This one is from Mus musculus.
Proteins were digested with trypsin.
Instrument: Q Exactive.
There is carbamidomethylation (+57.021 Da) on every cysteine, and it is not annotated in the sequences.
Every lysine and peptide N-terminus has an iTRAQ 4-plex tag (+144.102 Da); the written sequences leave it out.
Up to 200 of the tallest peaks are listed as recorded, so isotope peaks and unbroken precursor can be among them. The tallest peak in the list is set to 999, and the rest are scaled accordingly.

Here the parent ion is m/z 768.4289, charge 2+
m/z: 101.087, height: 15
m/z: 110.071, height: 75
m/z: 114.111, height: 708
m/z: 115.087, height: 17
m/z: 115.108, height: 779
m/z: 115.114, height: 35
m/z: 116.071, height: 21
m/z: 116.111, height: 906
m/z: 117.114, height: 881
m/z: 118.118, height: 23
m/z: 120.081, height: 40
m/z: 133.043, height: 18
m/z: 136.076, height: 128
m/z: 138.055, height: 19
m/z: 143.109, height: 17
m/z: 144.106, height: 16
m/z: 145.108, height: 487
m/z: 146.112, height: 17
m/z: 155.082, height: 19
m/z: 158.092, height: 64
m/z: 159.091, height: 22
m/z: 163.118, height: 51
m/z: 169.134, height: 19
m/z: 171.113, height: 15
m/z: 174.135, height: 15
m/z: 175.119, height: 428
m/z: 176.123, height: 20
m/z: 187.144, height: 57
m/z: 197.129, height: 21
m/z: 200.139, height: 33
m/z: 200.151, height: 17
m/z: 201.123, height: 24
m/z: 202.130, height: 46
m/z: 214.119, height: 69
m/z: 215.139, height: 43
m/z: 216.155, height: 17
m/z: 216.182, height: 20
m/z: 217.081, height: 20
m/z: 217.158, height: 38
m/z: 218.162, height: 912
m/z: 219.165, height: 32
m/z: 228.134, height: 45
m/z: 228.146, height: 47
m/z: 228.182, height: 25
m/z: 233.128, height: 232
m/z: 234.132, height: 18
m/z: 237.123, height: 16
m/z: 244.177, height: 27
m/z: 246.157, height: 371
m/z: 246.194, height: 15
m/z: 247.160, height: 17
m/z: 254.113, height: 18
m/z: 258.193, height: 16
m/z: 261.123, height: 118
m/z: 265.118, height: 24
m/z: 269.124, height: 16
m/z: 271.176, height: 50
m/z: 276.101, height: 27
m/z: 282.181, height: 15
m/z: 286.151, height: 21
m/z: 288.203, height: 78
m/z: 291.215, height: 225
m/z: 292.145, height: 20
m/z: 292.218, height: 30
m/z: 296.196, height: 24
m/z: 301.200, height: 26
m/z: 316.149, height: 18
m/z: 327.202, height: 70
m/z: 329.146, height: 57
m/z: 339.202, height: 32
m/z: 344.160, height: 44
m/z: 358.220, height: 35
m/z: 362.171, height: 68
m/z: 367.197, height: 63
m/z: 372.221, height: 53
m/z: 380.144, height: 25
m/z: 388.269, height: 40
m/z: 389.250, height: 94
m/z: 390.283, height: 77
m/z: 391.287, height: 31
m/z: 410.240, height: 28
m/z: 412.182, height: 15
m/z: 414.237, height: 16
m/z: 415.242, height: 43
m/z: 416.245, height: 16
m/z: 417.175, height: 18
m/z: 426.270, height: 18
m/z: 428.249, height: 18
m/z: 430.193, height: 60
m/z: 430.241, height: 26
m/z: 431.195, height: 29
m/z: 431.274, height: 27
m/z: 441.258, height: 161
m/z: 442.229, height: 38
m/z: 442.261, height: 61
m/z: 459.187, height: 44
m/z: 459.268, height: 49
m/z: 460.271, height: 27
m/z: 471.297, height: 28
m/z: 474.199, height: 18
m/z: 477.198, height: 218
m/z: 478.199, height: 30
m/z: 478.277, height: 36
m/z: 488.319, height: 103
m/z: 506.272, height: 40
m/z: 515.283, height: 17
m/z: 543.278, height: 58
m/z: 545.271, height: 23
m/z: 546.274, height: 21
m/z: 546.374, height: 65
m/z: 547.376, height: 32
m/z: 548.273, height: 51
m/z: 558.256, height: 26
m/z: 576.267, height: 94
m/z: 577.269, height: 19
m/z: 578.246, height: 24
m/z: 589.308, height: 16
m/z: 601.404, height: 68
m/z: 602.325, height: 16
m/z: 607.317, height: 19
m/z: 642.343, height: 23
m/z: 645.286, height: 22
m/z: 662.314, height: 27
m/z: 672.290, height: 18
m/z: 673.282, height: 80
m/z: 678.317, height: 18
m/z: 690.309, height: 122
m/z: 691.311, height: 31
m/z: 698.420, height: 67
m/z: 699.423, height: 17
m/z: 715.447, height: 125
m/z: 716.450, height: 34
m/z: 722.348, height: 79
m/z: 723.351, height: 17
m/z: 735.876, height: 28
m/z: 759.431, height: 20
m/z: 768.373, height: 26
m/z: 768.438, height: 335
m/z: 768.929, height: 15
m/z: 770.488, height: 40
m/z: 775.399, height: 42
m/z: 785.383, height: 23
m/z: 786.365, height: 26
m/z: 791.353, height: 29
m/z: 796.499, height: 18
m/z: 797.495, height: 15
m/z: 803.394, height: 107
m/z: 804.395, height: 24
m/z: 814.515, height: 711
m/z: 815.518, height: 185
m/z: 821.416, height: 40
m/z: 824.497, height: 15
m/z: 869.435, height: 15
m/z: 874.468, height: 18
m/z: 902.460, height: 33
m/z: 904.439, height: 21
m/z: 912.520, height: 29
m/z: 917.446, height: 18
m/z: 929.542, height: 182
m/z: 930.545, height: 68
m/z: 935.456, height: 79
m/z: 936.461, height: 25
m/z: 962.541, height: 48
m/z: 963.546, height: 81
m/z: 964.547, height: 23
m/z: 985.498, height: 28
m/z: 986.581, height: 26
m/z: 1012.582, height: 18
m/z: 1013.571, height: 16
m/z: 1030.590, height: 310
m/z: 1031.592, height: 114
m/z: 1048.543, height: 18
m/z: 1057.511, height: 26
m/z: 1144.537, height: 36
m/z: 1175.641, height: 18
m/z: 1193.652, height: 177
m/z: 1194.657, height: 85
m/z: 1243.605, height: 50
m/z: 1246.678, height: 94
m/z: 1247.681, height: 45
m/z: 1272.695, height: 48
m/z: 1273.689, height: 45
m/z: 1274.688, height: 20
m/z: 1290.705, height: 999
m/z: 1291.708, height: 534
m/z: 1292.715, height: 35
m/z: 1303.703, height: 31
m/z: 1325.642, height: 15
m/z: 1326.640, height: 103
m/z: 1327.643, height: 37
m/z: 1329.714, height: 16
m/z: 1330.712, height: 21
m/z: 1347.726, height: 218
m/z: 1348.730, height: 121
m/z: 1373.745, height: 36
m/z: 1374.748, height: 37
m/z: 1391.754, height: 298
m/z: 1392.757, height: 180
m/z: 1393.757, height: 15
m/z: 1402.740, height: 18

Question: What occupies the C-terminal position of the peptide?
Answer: Arginine, symbol R.

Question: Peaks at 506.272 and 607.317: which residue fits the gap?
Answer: The gap comes to 101.045. The residue that fits is threonine (T), residue mass 101.048.

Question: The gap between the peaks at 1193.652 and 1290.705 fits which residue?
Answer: Peak-to-peak difference 97.053; matches proline (P), residue mass 97.053.

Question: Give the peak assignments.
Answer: {"175.119": "y1", "288.203": "y2", "389.250": "y3", "488.319": "y4", "601.404": "y5", "715.447": "y6", "814.515": "y7", "929.542": "y8", "1030.590": "y9", "1193.652": "y10", "1290.705": "y11", "246.157": "b1", "506.272": "b3", "607.317": "b4", "722.348": "b5", "821.416": "b6", "935.456": "b7", "1048.543": "b8", "158.092": "y1-NH3", "271.176": "y2-NH3", "372.221": "y3-NH3", "471.297": "y4-NH3", "698.420": "y6-NH3", "796.499": "y7-H2O", "912.520": "y8-NH3", "1012.582": "y9-H2O", "1013.571": "y9-NH3", "1175.641": "y10-H2O", "1272.695": "y11-H2O", "589.308": "b4-H2O", "917.446": "b7-H2O", "218.162": "a1", "478.277": "a3", "759.431": "precursor-H2O²⁺", "187.144": "internal-TI-CO", "197.129": "internal-TI-H2O", "200.139": "internal-NI-CO", "201.123": "internal-VT", "214.119": "internal-VN", "215.139": "internal-TI", "217.081": "internal-TD", "228.134": "internal-NI", "233.128": "internal-PY-CO", "237.123": "internal-YT-CO", "261.123": "internal-PY", "265.118": "internal-YT", "316.149": "internal-TDV", "327.202": "internal-VNI", "329.146": "internal-DVN", "344.160": "internal-PYT-H2O", "362.171": "internal-PYT", "380.144": "internal-YTD", "426.270": "internal-VNIV", "428.249": "internal-NIVT", "430.193": "internal-TDVN", "442.229": "internal-DVNI", "477.198": "internal-PYTD", "576.267": "internal-PYTDV", "690.309": "internal-PYTDVN", "136.076": "immonium Y", "145.108": "tag ion", "114.111": "reporter ion", "115.108": "reporter ion", "115.114": "reporter ion", "116.111": "reporter ion", "117.114": "reporter ion", "118.118": "reporter ion isotope", "146.112": "tag ion isotope", "176.123": "y1 isotope", "219.165": "a1 isotope", "234.132": "internal-PY-CO isotope", "247.160": "b1 isotope", "431.195": "internal-TDVN isotope", "478.199": "internal-PYTD isotope", "577.269": "internal-PYTDV isotope", "691.311": "internal-PYTDVN isotope", "699.423": "y6-NH3 isotope", "716.450": "y6 isotope", "723.351": "b5 isotope", "815.518": "y7 isotope", "930.545": "y8 isotope", "936.461": "b7 isotope", "1031.592": "y9 isotope", "1194.657": "y10 isotope", "1273.689": "y11-H2O isotope", "1274.688": "y11-H2O 2nd isotope", "1291.708": "y11 isotope", "1292.715": "y11 2nd isotope"}

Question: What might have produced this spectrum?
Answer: TPYTDVNIVTIR (confidence 99%)

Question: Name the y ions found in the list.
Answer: y1, y2, y3, y4, y5, y6, y7, y8, y9, y10 and y11.